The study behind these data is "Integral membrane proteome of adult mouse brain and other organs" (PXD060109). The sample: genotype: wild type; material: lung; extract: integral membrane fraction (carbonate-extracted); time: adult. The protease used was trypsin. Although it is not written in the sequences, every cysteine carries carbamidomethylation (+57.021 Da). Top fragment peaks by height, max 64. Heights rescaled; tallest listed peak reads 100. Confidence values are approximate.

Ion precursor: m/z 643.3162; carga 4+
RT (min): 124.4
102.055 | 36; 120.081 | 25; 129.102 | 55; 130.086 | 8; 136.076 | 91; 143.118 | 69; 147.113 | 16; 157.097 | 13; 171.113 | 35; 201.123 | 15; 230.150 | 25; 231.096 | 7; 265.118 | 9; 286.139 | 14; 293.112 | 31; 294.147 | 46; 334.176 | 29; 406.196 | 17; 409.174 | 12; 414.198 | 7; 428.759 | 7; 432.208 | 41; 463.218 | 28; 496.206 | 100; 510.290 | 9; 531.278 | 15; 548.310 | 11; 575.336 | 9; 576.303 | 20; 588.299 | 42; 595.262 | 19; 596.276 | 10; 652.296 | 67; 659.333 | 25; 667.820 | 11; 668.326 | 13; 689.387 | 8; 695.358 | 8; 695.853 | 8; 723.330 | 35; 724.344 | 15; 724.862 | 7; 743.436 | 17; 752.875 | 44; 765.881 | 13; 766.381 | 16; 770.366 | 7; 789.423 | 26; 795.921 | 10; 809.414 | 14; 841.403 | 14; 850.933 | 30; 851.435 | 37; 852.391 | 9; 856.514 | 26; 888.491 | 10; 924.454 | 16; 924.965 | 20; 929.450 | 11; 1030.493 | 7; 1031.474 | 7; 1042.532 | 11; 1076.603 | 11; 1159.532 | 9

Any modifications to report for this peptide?
Yes, this peptide carries oxidation on M21.

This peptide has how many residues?
The peptide has 22 residues.

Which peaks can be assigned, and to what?
102.055 = imm. E; 129.102 = y1-H2O; 130.086 = y1-NH3; 136.076 = imm. Y; 143.118 = a2; 147.113 = y1; 157.097 = internal GV; 171.113 = b2; 230.150 = y2-CH4SO; 231.096 = internal TE; 265.118 = internal YE-CO; 293.112 = internal YE; 294.147 = y2; 334.176 = b3; 406.196 = internal YEL; 409.174 = y3; 432.208 = y4-CH4SO; 463.218 = b4; 496.206 = y4; 531.278 = y5-CH4SO; 548.310 = a5; 576.303 = b5; 588.299 = y6-CH4SO; 652.296 = y6; 659.333 = b17+++; 689.387 = b6; 695.358 = b11++; 695.853 = b11++ iso1; 723.330 = y7; 752.875 = b12++; 809.414 = b13++; 850.933 = b14-H2O++; 851.435 = b14-NH3++; 924.454 = b15++

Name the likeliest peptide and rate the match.
AVYELLKDRWDDLTEAGVSDM[Oxidation]K [confident, 99%]